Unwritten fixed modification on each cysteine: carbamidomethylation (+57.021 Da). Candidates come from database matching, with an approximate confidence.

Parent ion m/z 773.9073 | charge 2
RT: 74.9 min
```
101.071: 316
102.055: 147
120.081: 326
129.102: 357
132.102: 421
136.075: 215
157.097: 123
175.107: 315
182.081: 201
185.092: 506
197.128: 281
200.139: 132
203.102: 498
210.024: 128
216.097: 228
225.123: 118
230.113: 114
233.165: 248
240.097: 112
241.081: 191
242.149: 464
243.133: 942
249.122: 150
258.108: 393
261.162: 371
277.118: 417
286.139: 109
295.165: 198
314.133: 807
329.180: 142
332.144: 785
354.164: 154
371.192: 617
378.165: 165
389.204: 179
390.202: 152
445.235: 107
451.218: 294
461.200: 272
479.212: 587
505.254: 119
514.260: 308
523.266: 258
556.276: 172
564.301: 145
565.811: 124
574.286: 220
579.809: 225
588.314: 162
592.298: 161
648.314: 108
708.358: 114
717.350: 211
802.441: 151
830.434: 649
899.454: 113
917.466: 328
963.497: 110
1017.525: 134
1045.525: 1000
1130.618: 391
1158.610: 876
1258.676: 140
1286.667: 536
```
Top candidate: TTTQRELSQLQEL
ID confidence: 99%
Close rivals: none close
Mods: none
Formula: C64H111N19O25
Error: +0.1 ppm
Matched intensity: 58%
Backbone bonds with an ion: 9 of 12
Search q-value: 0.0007
From protein: Kinesin heavy chain isoform 5C (KIF5C, O60282)
Location: 527-539
Species: Homo sapiens
Residues the ladder does not order: T3-R5
Peaks accounted for:
* 132.102 = y1+
* 389.204 = y3+
* 203.102 = b2+
* 588.314 = b5+
* 717.350 = b6+
* 830.434 = b7+
* 917.466 = b8+
* 1045.525 = b9+
* 523.266 = b9++
* 1158.610 = b10+
* 579.809 = b10++
* 1286.667 = b11+
* 708.358 = b12++
* 243.133 = y2-H2O+
* 371.192 = y3-H2O+
* 185.092 = b2-H2O+
* 286.139 = b3-H2O+
* 899.454 = b8-H2O+
* 514.260 = b9-H2O++
* 175.107 = a2+
* 802.441 = a7+
* 1017.525 = a9+
* 1130.618 = a10+
* 1258.676 = a11+
* 216.097 = internal SQ
* 230.113 = internal TQ
* 240.097 = internal QE-H2O
* 242.149 = internal QL
* 258.108 = internal QE
* 329.180 = internal LSQ
* 101.071 = immonium Q
* 102.055 = immonium E

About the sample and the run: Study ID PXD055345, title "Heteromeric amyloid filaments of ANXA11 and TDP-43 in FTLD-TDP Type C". The sample originates from Homo sapiens. Sample details: material: prefrontal cortex, sarkosyl-insoluble filament extract; clinical group: FTLD-TDP type C; extract: sarkosyl-insoluble, chymotrypsin digest; fraction: 1. The protein sample was treated with chymotrypsin for digestion. The instrument in this experiment was Q Exactive Plus; ions were fragmented by HCD.